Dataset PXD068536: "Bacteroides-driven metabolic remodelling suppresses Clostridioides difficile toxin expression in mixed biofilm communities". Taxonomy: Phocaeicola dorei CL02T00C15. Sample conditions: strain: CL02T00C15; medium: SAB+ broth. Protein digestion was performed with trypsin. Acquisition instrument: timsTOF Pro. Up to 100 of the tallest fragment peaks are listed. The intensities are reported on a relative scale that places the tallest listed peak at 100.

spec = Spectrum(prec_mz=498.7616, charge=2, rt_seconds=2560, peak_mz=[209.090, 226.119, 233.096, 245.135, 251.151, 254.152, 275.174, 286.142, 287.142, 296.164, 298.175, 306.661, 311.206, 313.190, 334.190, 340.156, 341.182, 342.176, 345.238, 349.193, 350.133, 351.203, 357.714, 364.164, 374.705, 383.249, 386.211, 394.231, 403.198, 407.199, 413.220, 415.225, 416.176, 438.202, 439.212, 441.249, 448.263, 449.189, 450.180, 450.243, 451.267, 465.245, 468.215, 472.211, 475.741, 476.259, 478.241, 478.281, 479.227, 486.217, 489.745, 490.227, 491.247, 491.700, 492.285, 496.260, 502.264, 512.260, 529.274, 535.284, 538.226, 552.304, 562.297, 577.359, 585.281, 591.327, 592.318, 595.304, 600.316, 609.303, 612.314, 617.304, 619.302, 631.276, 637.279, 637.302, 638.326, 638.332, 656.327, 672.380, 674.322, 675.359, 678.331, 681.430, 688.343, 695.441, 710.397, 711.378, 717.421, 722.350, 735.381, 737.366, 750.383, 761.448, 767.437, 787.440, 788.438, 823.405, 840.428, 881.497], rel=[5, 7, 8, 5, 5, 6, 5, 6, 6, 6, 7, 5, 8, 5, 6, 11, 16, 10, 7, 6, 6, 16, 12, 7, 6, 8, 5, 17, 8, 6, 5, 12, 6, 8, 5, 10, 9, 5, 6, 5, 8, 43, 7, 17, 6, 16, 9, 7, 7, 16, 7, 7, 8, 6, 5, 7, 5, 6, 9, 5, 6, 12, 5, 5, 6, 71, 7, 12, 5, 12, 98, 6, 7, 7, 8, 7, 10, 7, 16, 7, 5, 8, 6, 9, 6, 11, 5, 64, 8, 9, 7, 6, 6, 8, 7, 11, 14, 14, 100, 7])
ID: GVEVFNFGK
Conf.: 95%
Close rivals: n/a
Modified residues: none | Error: +1.0 ppm | Backbone bonds with an ion: 5 of 8 | Protein's organism: Phocaeicola dorei | Measured neutral mass: 995.509 Da
Matched peaks: 286.142 b3+ | 306.661 y5++ | 351.203 y3+ | 465.245 y4+ | 490.227 int(EVFN) | 612.314 y5+ | 711.378 y6+ | 823.405 y7-NH3+ | 840.428 y7+